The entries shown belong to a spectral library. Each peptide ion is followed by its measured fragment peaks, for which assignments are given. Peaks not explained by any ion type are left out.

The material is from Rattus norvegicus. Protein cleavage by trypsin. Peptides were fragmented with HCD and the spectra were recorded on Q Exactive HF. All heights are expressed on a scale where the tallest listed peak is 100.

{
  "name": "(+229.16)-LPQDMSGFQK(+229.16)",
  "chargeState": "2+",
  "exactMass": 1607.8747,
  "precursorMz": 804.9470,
  "peaks": {"120.081": [4, "immonium F"], "226.119": [6, "int(PQ)"], "230.171": [84, "whole tag"], "315.260": [41, "a(1)"], "341.146": [8, "int(PQD)"], "343.255": [100, "b(1)"], "376.276": [28, "y(1)"], "440.310": [2, "b(2)"], "504.336": [12, "y(2)"], "568.367": [3, "b(3)"], "633.822": [16, "y(9)²⁺"], "651.405": [4, "y(3)"], "683.394": [25, "b(4)"], "708.425": [10, "y(4)"], "795.460": [11, "y(5)"], "795.944": [7, "precursor-H2O²⁺"], "814.438": [4, "b(5)"], "901.470": [3, "b(6)"], "926.497": [24, "y(6)"], "1041.530": [9, "y(7)"], "1105.553": [3, "b(8)"], "1233.617": [3, "b(9)"], "1248.622": [3, "y(9)-H2O"], "1249.627": [3, "y(9)-H2O iso1"], "1266.637": [64, "y(9)"]}
}
Est. probability: 99%

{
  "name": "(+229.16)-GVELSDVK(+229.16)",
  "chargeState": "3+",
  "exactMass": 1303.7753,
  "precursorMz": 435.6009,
  "peaks": {"102.055": [2, "immonium E"], "230.170": [19, "whole tag"], "376.276": [100, "y(1)"], "386.260": [5, "b(2)"], "475.345": [7, "y(2)"], "487.309": [2, "a(3)"], "515.298": [16, "b(3)"], "590.371": [4, "y(3)"], "628.389": [4, "b(4)"], "677.406": [2, "y(4)"], "697.411": [2, "b(5)-H2O"], "830.446": [5, "b(6)"]}
}
Est. probability: 99%

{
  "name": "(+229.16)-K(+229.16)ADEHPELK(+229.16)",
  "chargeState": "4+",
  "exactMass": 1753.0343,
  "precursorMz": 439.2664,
  "peaks": {"102.056": [3, "immonium E"], "110.072": [78, "immonium H"], "199.108": [42, "int(PE-CO)"], "227.103": [48, "int(PE)"], "230.170": [22, "whole tag"], "249.099": [6, "int(EH-H2O)"], "267.109": [9, "int(EH)"], "294.218": [2, "b(1)²⁺"], "340.186": [5, "int(PEL)"], "349.227": [7, "y(4)-H2O²⁺"], "358.231": [58, "y(4)²⁺"], "376.276": [58, "y(1)"], "387.250": [56, "b(3)²⁺"], "422.571": [5, "b(7)³⁺"], "451.772": [77, "b(4)²⁺"], "489.360": [100, "y(2)"], "520.301": [88, "b(5)²⁺"], "600.395": [11, "y(3)-H2O"], "618.403": [63, "y(3)"], "715.458": [26, "y(4)"], "773.490": [10, "b(3)"], "874.538": [3, "a(4)"], "902.531": [11, "b(4)"]}
}
Est. probability: 99%

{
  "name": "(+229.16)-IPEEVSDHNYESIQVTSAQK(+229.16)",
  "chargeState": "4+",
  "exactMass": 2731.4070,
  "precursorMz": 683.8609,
  "peaks": {"101.071": [35, "immonium Q"], "110.072": [27, "immonium H"], "136.076": [18, "immonium Y"], "201.124": [14, "int(SI)"], "230.171": [45, "whole tag"], "244.159": [11, "y(2)-NH3²⁺"], "315.260": [11, "a(1)"], "343.254": [41, "b(1)"], "376.276": [92, "y(1)"], "487.310": [20, "y(2)-NH3"], "504.336": [88, "y(2)"], "575.374": [55, "y(3)"], "625.815": [38, "b(9)²⁺"], "662.409": [72, "y(4)"], "698.392": [11, "b(4)"], "707.348": [28, "b(10)²⁺"], "763.455": [53, "y(5)"], "771.868": [69, "b(11)²⁺"], "806.379": [100, "b(12)-H2O²⁺"], "815.386": [88, "b(12)²⁺"], "862.528": [13, "y(6)"], "862.922": [54, "b(13)-H2O²⁺"], "863.413": [40, "b(13)-NH3²⁺"], "871.931": [19, "b(13)²⁺"], "935.957": [58, "b(14)²⁺"], "999.513": [13, "b(7)"]}
}
Est. probability: 99%